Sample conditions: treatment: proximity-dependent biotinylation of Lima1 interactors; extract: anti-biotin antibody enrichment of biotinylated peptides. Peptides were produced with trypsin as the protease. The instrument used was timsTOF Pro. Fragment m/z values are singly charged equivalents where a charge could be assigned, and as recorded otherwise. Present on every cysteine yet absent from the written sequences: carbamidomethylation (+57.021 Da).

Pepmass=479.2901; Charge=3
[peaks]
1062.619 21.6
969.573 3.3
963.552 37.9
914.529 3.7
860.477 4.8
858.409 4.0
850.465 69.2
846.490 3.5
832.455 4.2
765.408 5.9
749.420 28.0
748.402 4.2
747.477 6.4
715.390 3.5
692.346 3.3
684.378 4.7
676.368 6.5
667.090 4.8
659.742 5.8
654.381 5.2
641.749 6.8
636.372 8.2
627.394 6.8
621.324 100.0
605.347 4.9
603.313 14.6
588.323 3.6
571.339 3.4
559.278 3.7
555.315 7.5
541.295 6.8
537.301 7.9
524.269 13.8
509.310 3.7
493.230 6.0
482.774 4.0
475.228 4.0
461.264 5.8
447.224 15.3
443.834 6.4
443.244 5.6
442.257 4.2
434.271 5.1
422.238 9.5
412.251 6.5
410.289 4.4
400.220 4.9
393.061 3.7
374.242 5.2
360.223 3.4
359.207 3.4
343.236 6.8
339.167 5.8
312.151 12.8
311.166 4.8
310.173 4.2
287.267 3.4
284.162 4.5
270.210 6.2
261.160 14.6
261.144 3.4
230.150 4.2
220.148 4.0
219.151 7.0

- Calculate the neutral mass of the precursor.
  Result 1434.848 Da; calc: (m/z − 1.00728) × 3.

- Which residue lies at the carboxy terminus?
  K, that is, lysine.

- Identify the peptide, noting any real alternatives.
  ILFVITKPDVYK, 99%

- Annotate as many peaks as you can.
  230.150,int. TK
261.160,int. LF
310.173,y2
311.166,y5^2+
343.236,int. ITK
374.242,b3
524.269,y4
603.313,y5-H2O
605.347,y10^2+
621.324,y5
636.372,b11-H2O^2+
749.420,y6
832.455,y7-H2O
850.465,y7
963.552,y8
1062.619,y9

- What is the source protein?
  Nascent polypeptide-associated complex subunit alpha (Naca, Q60817), residues 102 to 113.

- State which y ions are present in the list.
  y2, y4, y5, y6, y7, y8, y9 and y10.